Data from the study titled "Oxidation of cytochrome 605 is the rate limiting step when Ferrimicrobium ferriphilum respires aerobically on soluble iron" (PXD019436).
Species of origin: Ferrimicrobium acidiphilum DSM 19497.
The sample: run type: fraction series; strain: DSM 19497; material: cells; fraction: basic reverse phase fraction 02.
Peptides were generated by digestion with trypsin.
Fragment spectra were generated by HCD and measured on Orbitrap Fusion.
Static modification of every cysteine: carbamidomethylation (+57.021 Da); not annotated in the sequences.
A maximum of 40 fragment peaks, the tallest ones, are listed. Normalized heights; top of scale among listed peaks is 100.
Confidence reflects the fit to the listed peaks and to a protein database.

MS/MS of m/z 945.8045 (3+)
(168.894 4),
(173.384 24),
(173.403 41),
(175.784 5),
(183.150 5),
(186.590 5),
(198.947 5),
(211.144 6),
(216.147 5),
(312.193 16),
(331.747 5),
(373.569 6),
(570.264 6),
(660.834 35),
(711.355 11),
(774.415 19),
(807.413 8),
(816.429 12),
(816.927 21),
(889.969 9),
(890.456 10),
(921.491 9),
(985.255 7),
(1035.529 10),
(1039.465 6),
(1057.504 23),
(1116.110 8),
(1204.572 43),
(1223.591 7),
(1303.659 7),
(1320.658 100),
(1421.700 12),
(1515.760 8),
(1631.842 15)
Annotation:
774.42	y7+
921.49	y8+ +F
1035.53	y9+ +N
1223.59	y11+ +ST
1320.66	y12+ +P
660.83	y12++
1421.70	y13+ +T
711.36	y13++
1631.84	y15+ +PL
816.43	y15++
889.97	y16++ +F
570.26	b7+
1057.50	b11+
1204.57	b12+ +F
1515.76	b15+ +PLT
807.41	y15-H2O++
183.15	internal-PL-CO
211.14	internal-PL
312.19	internal-PLT
816.93	y15++ M+1
Candidate: AEGPGASPNYIFPLTPSTNFSVDNLAR
Estimated confidence: high
Modified residues: none
Elemental formula: C127H191N33O41
Calculated mass: 2834.3875 Da
Precursor error: +1.5 ppm
Explained intensity: 73%
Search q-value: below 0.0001
Precursor neutral mass: 2834.392 Da
Peptide ends: one end was not made by the enzyme
Stretches of unproven order: A1-S7, P8-I11, P13-L14, S17-T18, S21-R27